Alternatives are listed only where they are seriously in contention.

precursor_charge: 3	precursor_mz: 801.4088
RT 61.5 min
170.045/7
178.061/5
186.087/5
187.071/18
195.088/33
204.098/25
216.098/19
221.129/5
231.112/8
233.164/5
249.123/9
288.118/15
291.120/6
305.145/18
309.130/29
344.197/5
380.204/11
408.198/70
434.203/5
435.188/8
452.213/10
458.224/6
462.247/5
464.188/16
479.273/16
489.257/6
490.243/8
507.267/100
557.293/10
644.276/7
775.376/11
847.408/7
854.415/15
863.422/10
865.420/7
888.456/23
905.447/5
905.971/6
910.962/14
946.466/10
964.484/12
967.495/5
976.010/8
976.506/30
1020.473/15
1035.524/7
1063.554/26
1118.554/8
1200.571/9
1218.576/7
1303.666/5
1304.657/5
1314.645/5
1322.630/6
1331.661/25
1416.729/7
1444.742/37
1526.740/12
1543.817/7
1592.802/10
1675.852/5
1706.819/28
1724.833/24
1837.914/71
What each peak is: 507.27 [b5] | 1837.91 [b18] | 408.20 [b4] | 195.09 [b2] | 309.13 [b3] | 1706.82 [b17-H2O] | 1063.55 [b11] | 204.10 [y2] | 1724.83 [b17] | 216.10 [internal-TN] | 305.15 [y3] | 187.07 [y2-NH3] | 479.27 [a5] | 464.19 [internal-PHND] | 854.42 [b17-NH3(2+)] | 288.12 [y3-NH3] | 964.48 [b10] | 1526.74 [b15] | 380.20 [a4] | 557.29 [internal-PSSSVV] | 946.47 [b10-H2O] | 452.21 [y4] | 249.12 [internal-FT] | 231.11 [internal-FT-H2O] | 976.01 [b19(2+)] | 490.24 [b5-NH3] | 435.19 [y4-NH3] | 865.42 [b9] | 847.41 [b9-H2O] | 458.22 [internal-PSSSV] | 291.12 [b3-H2O] | 489.26 [b5-H2O] | 1322.63 [y12-NH3] | 221.13 [internal-FT-CO] | 186.09 [y2-H2O] | 967.50 [b19-NH3(2+)] | 434.20 [y4-H2O]
Peptide: GHNVVPSSSVVPHNDPTLLFTNA
How sure: 0.99
Mods: none; Error: +0.8 ppm; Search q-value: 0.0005; From protein: Alanine--tRNA ligase (ALA1, A0A8S8ZG11); Residues: 165-187; Residues whose order the peaks leave open: G1-H2, P6-S9, P12-D15, P16-T17, N22-A23

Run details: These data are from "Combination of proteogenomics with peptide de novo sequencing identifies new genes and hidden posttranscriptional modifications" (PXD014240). Origin (species): Sordaria macrospora. Digestion enzyme: trypsin.